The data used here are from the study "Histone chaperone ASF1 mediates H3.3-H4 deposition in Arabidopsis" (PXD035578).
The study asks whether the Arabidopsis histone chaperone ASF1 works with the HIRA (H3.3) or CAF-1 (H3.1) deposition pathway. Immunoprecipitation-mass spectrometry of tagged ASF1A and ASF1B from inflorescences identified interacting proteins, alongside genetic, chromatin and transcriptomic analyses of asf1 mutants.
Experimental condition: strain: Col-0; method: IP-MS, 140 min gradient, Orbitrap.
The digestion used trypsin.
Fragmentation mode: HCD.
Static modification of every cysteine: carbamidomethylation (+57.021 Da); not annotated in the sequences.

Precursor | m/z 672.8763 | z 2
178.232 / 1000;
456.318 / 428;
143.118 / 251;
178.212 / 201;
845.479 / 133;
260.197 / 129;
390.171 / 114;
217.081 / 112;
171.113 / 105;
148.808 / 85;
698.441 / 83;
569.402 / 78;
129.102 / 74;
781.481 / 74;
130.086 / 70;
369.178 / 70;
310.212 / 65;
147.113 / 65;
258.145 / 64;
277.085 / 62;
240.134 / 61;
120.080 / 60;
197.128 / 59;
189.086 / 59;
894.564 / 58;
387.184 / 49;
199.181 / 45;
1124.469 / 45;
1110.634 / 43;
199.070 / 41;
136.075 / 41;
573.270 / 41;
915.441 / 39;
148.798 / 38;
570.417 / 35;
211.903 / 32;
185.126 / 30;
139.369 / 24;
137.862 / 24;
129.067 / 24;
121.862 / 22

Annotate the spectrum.
147.113: y1 +K; 260.197: y2 +L; 456.318: y4 +PV; 569.402: y5 +I; 698.441: y6 +E; 845.479: y7 +M(ox); 171.113: b2 +GL; 258.145: b3 +S; 387.184: b4 +E; 129.102: y1-H2O; 130.086: y1-NH3; 781.481: y7-CH4SO; 894.564: y8-CH4SO; 1110.634: y10-CH4SO; 240.134: b3-H2O; 369.178: b4-H2O; 143.118: a2; 310.212: internal IPV; 390.171: internal EIM(ox)

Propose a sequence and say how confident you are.
GLSEIM(ox)EIPVLK
Probability: 0.99

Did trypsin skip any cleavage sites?
None.

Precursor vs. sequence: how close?
Error +0.7 ppm vs. calculated m/z 672.8758.

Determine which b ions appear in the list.
b2, b3 and b4.